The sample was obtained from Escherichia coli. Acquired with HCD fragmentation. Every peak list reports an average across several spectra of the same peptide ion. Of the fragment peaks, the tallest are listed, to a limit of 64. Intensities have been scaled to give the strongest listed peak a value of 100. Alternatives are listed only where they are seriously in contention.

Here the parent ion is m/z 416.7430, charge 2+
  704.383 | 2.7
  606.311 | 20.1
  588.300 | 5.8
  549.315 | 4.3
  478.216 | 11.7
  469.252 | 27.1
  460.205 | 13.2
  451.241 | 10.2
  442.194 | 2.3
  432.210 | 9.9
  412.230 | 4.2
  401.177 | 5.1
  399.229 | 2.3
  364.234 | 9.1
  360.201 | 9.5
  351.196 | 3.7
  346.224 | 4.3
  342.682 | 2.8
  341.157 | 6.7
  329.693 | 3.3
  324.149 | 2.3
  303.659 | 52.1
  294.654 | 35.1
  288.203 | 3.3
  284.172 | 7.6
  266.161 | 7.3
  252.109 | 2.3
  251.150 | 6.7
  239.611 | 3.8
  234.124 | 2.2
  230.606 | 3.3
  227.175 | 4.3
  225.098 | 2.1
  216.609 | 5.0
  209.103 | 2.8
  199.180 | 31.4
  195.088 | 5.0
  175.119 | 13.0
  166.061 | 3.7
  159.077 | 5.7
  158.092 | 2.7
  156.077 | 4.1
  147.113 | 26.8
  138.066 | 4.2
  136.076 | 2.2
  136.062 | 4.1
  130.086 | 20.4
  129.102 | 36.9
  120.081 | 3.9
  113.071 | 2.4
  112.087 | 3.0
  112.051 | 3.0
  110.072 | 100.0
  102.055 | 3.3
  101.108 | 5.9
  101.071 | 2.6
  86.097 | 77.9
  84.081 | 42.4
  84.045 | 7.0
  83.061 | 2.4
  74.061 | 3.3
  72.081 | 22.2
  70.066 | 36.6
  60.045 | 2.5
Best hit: LLHGGAHK
How sure: confident, 99%
Could also be: none close
PTMs: none | Explained intensity: 65% | Order not fixed by the main ion series: G5-A6
Peak labels:
m/z 84.08: imm(K-17)
m/z 86.10: imm(L/I)
m/z 101.11: imm(K)
m/z 110.07: imm(H)
m/z 129.10: y1-18
m/z 130.09: y1-17
m/z 147.11: y1
m/z 195.09: int HG
m/z 199.18: a2
m/z 209.10: int AH
m/z 227.18: b2
m/z 251.15: int LH
m/z 252.11: int HGG
m/z 266.16: y2-18
m/z 284.17: y2
m/z 303.66: y6(2+)
m/z 346.22: b3-18
m/z 360.20: y7(2+)
m/z 364.23: b3
m/z 412.23: y4
m/z 469.25: y5
m/z 549.32: b6
m/z 606.31: y6